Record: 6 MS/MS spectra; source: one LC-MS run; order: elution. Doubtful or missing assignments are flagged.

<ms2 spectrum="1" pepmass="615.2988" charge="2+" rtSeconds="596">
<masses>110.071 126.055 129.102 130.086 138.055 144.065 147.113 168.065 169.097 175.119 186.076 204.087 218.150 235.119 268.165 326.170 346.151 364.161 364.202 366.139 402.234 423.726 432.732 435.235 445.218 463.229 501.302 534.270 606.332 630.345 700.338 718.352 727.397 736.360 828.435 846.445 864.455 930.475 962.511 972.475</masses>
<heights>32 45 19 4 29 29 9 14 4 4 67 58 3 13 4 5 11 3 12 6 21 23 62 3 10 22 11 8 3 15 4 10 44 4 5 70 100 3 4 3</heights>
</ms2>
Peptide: HPEVPS[+365.1322]AK 90%
Molecular formula: C52H84N12O22 | Monoisotopic mass: 1228.5823 Da | Protein: Versican core protein (VCAN, P13611) | Position in protein: 2468-2475 | Organism: Homo sapiens
Annotation: {"imm(H)": 110.07, "y(1)-H2O": 129.10, "y(1)-NH3": 130.09, "ox HexNAc fragment": 138.06, "ox HexNAc fragment": 144.07, "y(1)": 147.11, "ox HexNAc-2H2O": 168.07, "ox HexNAc-H2O": 186.08, "ox HexNAc": 204.09, "y(2)": 218.15, "b(2)": 235.12, "int(PEV)": 326.17, "b(3)-H2O": 346.15, "b(3)": 364.16, "y(7) 2+": 364.20, "ox HexHexNAc": 366.14, "y(4)": 402.23, "Y0 2+": 432.73, "a(4)": 435.24, "b(4)-H2O": 445.22, "b(4)": 463.23, "y(5)": 501.30, "Y1 2+": 534.27, "y(6)": 630.35, "b(7)-H2O": 700.34, "b(7)": 718.35, "y(7)": 727.40, "Y0": 864.46}

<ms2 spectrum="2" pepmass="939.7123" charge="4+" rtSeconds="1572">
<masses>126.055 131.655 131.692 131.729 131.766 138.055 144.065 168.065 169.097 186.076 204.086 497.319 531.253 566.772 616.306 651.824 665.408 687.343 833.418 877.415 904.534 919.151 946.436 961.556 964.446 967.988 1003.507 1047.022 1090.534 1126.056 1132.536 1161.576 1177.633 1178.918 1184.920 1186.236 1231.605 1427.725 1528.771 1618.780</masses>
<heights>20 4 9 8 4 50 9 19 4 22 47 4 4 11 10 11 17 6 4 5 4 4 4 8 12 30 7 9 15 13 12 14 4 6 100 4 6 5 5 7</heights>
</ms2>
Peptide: SRPQASSYSPAVAASSAPATHTSYSEGPAAPAPKPR with O-linked sugar of composition HexNAc1 (+203.079 Da) (unlocalised) 90%
Annotation: {"ox HexNAc fragment": 138.06, "ox HexNAc fragment": 144.07, "ox HexNAc-2H2O": 168.07, "int(PA)": 169.10, "ox HexNAc-H2O": 186.08, "ox HexNAc": 204.09, "y(4)": 497.32, "b(10) 2+": 531.25, "b(11) 2+": 566.77, "b(12) 2+": 616.31, "b(13) 2+": 651.82, "y(6)": 665.41, "b(14) 2+": 687.34, "y(16) 2+": 833.42, "b(8)": 877.42, "y(9)": 904.53, "b(9)-H2O": 946.44, "y(10)": 961.56, "b(9)": 964.45, "y(19) 2+": 967.99, "y(20) 2+": 1003.51, "y(21) 2+": 1047.02, "y(22) 2+": 1090.53, "y(23) 2+": 1126.06, "b(11)": 1132.54, "y(24) 2+": 1161.58, "y(12)": 1177.63, "Y0 3+": 1184.92, "b(12)": 1231.61, "y(14)": 1427.73, "y(15)": 1528.77, "b(17)": 1618.78}

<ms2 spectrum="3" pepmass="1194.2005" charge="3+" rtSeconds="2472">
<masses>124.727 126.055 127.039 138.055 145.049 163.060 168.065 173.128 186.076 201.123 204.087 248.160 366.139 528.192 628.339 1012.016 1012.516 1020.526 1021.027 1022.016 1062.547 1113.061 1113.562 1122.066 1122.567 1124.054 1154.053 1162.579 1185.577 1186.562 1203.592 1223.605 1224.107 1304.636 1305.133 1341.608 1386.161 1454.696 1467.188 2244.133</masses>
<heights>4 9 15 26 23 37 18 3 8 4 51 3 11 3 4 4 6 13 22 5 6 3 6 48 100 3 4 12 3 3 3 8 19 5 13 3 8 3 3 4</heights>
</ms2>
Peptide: no confident match

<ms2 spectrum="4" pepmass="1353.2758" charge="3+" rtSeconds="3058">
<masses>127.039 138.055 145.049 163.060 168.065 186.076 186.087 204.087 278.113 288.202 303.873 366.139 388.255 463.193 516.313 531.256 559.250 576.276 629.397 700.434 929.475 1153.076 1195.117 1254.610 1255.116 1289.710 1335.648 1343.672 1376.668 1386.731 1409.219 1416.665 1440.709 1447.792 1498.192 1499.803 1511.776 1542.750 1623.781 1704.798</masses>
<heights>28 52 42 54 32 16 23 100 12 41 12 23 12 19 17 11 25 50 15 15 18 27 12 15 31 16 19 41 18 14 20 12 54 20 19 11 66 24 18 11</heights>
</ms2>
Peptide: unidentified

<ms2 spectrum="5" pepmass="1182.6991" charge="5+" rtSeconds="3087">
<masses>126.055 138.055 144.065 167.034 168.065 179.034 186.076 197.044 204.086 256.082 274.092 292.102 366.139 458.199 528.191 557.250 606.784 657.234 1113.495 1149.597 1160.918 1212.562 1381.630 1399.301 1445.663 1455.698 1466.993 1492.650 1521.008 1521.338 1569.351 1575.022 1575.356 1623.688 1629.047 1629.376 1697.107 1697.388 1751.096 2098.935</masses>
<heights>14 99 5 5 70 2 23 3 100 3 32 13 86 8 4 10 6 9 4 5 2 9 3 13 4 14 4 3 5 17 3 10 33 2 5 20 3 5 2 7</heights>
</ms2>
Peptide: no peptide assigned

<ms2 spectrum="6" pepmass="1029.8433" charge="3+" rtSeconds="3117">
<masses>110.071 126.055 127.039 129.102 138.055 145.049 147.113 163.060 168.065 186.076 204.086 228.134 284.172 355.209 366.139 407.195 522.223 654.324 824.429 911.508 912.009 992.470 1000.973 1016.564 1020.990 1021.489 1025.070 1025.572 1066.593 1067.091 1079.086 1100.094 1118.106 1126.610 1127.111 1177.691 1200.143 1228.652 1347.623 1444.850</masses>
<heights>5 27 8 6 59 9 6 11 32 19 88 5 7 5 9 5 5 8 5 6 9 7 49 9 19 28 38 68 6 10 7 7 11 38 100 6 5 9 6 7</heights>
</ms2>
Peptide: N[+1038.3751]LTFEGPLPEKIELLAHK 90%
Molecular formula: C135H219N25O56 | Monoisotopic mass: 3086.5058 Da | Protein: Sialate O-acetylesterase (SIAE, Q9HAT2) | Position in protein: 401-418 | Organism: Homo sapiens
Annotation: {"imm(H)": 110.07, "y(1)-H2O": 129.10, "ox HexNAc fragment": 138.06, "y(1)": 147.11, "ox HexNAc-2H2O": 168.07, "ox HexNAc-H2O": 186.08, "ox HexNAc": 204.09, "b(2)": 228.13, "y(2)": 284.17, "y(3)": 355.21, "ox HexHexNAc": 366.14, "y(16) 2+": 911.51, "y(16) 2+ iso1": 912.01, "Y0 2+": 1025.07, "Y0 2+ iso1": 1025.57, "Y1 2+": 1126.61, "Y1 2+ iso1": 1127.11, "y(10)": 1177.69, "y(13)": 1444.85}

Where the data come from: The analysed material came from Homo sapiens. Sample details: material: right atrium biopsy; clinical group: mitral valve regurgitation; fraction: 1. The protein sample was treated with trypsin for digestion. The fragmentation method was HCD, and the measurements were made on Q Exactive.